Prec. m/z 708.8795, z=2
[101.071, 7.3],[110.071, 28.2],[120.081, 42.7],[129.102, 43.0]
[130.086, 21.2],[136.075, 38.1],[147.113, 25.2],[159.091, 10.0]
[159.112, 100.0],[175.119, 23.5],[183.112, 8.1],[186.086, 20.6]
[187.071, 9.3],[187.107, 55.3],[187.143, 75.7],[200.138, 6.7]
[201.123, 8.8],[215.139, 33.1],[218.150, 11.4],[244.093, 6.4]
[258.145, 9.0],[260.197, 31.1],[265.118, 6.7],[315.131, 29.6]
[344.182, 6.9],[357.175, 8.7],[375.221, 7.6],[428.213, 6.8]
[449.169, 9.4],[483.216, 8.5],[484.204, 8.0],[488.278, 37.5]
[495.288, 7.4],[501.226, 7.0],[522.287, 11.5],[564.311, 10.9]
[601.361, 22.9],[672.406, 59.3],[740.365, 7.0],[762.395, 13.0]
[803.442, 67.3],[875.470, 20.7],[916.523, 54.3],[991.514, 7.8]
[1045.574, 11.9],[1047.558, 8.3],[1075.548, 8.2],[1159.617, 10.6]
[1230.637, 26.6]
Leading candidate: SVANELMALGNVAK
ID confidence: very high
Modifications: none
Calculated mass: 1415.7442 Da
Precursor error: +0.1 ppm
Intensity explained: 61%
Cleavages seen: 10 of 13
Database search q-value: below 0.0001
Protein: Flavin carrier protein 1 (FLC1, Q08967)
Location: 610-623
Fragment ions: {"147.113": "y1+", "218.150": "y2+", "488.278": "y5+", "601.361": "y6+", "672.406": "y7+", "803.442": "y8+", "916.523": "y9+", "1045.574": "y10+", "1159.617": "y11+", "1230.637": "y12+", "187.107": "b2+", "258.145": "b3+", "501.226": "b5+", "129.102": "y1-H2O+", "130.086": "y1-NH3+", "200.138": "y2-H2O+", "201.123": "y2-NH3+", "483.216": "b5-H2O+", "484.204": "b5-NH3+", "159.112": "a2+", "186.086": "internal-AN", "244.093": "internal-NE", "315.131": "internal-ANE", "357.175": "internal-NEL", "428.213": "internal-ANEL"}

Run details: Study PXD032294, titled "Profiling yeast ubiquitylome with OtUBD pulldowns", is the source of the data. The material is from Saccharomyces cerevisiae. The sample: material: whole cell lysate, affinity pulldown eluate; medium: YPD; time: mid-exponential phase. Enzyme: trypsin. The data come from Q Exactive.